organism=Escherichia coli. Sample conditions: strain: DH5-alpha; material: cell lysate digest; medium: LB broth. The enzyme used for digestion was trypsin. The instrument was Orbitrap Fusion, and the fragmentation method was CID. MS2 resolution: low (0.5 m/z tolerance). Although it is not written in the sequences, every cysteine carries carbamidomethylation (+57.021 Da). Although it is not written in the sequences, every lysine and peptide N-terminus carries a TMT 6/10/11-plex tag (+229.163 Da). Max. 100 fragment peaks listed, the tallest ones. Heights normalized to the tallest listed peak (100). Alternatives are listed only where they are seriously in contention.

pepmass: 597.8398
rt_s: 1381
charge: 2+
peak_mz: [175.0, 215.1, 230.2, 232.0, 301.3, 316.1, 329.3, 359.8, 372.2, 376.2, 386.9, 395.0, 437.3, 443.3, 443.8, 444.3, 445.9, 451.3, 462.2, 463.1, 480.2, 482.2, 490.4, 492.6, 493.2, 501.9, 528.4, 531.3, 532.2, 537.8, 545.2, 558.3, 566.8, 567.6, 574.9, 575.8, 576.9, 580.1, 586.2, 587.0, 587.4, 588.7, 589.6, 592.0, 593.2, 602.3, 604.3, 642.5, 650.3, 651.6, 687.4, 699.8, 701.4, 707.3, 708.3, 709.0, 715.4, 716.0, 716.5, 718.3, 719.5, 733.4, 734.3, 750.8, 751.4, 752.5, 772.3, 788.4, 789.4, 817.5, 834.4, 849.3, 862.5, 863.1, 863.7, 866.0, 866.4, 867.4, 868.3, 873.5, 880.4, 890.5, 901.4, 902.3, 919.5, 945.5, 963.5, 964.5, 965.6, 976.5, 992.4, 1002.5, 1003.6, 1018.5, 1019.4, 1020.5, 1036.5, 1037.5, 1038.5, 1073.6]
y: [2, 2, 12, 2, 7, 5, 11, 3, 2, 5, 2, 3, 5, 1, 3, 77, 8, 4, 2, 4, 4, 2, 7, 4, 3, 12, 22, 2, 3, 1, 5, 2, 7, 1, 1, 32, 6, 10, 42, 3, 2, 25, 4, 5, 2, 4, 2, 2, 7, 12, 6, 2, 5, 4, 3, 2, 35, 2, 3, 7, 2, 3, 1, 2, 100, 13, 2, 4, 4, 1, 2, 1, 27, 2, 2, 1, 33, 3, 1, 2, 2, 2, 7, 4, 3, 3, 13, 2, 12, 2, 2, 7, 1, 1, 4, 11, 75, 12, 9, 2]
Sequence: VDTGIFTGR [0.99]
PTMs: only the fixed ones
Molecular formula: C50[13C]4H88N13[15N]O16
Error: +3.6 ppm
Backbone bonds with an ion: 8 of 8
Protein match: Phosphoenolpyruvate carboxykinase (ATP) (pckA, Q8X733)
Position in protein: 57-65
Organism: Escherichia coli
Specificity: one end was not made by the enzyme
Order taken from the database: none
What each peak is:
- 215.1: y2-NH3
- 301.3: a1
- 316.1: y3-NH3
- 329.3: b1
- 444.3: b2
- 480.2: y4
- 545.2: b3
- 588.7: precursor-H2O++
- 602.3: b4
- 650.3: y6
- 687.4: a5
- 715.4: b5
- 733.4: y7-H2O
- 751.4: y7
- 752.5: y7 M+1
- 834.4: a6
- 862.5: b6
- 866.4: y8
- 867.4: y8 M+1
- 945.5: b7-H2O
- 963.5: b7
- 964.5: b7 M+1
- 1002.5: b8-H2O
- 1003.6: b8-H2O M+1
- 1020.5: b8